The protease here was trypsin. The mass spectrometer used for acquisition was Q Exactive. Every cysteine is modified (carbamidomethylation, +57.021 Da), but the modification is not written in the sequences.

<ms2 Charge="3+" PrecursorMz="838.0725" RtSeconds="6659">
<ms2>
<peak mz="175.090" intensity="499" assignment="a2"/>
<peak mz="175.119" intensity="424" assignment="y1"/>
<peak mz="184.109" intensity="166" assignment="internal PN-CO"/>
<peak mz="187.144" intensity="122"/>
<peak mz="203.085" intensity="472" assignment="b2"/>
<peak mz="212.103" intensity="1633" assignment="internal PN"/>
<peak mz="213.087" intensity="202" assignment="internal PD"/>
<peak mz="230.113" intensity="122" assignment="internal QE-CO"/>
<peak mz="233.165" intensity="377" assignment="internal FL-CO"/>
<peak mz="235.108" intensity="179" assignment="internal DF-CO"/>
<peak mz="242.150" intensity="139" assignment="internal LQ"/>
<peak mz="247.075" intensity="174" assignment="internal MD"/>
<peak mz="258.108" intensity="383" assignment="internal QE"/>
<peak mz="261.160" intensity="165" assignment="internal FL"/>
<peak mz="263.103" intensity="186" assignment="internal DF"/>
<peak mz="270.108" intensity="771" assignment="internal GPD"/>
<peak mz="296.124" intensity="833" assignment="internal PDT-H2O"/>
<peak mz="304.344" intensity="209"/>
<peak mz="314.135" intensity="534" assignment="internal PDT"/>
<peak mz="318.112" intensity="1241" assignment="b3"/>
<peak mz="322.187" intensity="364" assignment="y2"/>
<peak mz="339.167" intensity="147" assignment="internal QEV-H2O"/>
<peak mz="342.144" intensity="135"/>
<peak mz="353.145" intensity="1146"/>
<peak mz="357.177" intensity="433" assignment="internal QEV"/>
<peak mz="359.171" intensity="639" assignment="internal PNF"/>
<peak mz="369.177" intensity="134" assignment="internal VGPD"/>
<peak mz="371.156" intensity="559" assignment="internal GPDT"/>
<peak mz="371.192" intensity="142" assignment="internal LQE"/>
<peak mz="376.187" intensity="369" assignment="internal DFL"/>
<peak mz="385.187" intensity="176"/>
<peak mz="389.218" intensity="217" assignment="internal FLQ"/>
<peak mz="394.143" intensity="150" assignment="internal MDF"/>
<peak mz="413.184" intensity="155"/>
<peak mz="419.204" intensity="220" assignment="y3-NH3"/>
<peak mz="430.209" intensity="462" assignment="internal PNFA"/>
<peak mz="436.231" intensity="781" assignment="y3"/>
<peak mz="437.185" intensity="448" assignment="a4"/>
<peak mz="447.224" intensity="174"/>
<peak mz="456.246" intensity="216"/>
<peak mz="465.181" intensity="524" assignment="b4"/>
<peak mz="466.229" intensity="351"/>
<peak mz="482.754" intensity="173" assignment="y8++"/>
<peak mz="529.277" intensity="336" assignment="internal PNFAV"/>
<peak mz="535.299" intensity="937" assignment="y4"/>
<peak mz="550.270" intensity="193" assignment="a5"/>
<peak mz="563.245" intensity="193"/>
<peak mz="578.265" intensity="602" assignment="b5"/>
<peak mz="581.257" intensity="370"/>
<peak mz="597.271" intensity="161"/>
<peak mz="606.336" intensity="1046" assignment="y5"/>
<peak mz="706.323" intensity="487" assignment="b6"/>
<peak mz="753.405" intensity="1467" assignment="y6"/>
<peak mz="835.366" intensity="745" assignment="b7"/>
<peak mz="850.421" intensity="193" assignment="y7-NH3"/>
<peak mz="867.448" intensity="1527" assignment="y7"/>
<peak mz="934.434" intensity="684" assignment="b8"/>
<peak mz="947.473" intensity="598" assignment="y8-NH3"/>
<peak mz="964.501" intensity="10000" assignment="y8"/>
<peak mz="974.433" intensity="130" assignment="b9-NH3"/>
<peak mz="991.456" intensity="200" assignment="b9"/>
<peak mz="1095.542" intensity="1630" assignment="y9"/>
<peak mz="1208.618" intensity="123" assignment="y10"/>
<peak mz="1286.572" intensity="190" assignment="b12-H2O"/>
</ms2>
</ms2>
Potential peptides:
- AMDFLQEVGPDTLMPNFAVNFR (0.99)
Modified residues: none
Mass error: +1.2 ppm
Explained intensity: 91%
Neutral mass: 2511.196 Da
Stretches of unproven order: A1-M2, P10-T12